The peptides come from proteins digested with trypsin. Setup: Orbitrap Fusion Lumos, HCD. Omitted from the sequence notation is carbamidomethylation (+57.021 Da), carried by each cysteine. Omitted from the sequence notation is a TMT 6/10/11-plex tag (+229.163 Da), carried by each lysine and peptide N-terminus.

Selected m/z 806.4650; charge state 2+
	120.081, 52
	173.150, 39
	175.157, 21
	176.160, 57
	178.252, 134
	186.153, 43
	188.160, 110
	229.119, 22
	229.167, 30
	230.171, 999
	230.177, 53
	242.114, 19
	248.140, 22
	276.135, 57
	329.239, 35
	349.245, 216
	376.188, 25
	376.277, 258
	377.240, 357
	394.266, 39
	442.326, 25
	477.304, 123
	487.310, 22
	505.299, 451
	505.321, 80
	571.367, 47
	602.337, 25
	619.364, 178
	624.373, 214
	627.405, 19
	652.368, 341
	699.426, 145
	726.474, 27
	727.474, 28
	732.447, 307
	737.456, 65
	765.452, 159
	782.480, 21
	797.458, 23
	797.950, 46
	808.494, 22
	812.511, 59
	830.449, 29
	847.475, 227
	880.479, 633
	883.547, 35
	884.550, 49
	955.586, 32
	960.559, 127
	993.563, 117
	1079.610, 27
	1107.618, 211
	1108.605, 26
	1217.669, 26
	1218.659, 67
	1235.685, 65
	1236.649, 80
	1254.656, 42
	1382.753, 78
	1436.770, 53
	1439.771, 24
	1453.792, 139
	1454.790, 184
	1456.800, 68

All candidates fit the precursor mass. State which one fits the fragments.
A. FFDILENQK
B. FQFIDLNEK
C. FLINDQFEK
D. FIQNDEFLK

It is B, FQFIDLNEK.

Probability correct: 99%
Marked peaks: [(120.081, "imm F"), (229.119, "internal-ID"), (230.171, "intact tag"), (248.140, "internal-QF-CO"), (276.135, "internal-QF"), (349.245, "a(1)"), (376.188, "internal-FID"), (376.277, "y(1)"), (377.240, "b(1)"), (477.304, "a(2)"), (487.310, "y(2)-H2O"), (505.299, "b(2)"), (505.321, "y(2)"), (602.337, "y(3)-NH3"), (619.364, "y(3)"), (624.373, "a(3)"), (652.368, "b(3)"), (732.447, "y(4)"), (737.456, "a(4)"), (765.452, "b(4)"), (797.458, "prec-H2O^2"), (797.950, "prec-NH3^2"), (830.449, "y(5)-NH3"), (847.475, "y(5)"), (880.479, "b(5)"), (960.559, "y(6)"), (993.563, "b(6)"), (1217.669, "y(8)-H2O"), (1235.685, "y(8)"), (1236.649, "b(8)")]